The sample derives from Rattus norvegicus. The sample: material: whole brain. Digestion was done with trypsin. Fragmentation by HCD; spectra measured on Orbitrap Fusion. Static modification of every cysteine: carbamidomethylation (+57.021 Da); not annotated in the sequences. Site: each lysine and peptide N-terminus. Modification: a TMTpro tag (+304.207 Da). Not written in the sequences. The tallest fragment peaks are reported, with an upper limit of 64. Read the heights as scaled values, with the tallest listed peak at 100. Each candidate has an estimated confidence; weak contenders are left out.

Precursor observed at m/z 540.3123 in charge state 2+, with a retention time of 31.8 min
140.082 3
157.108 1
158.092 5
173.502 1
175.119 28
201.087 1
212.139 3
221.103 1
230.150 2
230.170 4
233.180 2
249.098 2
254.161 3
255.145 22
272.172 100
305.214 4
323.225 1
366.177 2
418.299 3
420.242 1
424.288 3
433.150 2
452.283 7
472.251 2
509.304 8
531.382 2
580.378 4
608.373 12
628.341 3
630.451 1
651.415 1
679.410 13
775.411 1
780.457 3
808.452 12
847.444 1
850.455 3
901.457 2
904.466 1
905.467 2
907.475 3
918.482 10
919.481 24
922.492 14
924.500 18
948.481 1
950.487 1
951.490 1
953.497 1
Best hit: FGVAEPR (high, 99%)
Molecular formula: C43[13C]7H79N11[15N]2O13 | Explained intensity: 67% | Backbone bonds with an ion: 6 of 6 | Source protein: Cytochrome c oxidase subunit 6C-2 (Cox6c2, P11951) | Organism: Rattus norvegicus
Peak assignments:
140.082 3 unassigned
157.108 1 y1-H2O
158.092 5 y1-NH3
173.502 1 unassigned
175.119 28 y1
201.087 1 internal AE
212.139 3 unassigned
221.103 1 unassigned
230.150 2 unassigned
230.170 4 unassigned
233.180 2 unassigned
249.098 2 unassigned
254.161 3 y2-H2O
255.145 22 y2-NH3
272.172 100 y2
305.214 4 intact tag
323.225 1 unassigned
366.177 2 unassigned
418.299 3 unassigned
420.242 1 unassigned
424.288 3 a1
433.150 2 unassigned
452.283 7 b1
472.251 2 y4
509.304 8 b2
531.382 2 unassigned
580.378 4 a3
608.373 12 b3
628.341 3 y6
630.451 1 unassigned
651.415 1 a4
679.410 13 b4
775.411 1 unassigned
780.457 3 a5
808.452 12 b5
847.444 1 unassigned
850.455 3 unassigned
901.457 2 unassigned
904.466 1 unassigned
905.467 2 unassigned
907.475 3 unassigned
918.482 10 unassigned
919.481 24 unassigned
922.492 14 unassigned
924.500 18 unassigned
948.481 1 unassigned
950.487 1 unassigned
951.490 1 unassigned
953.497 1 unassigned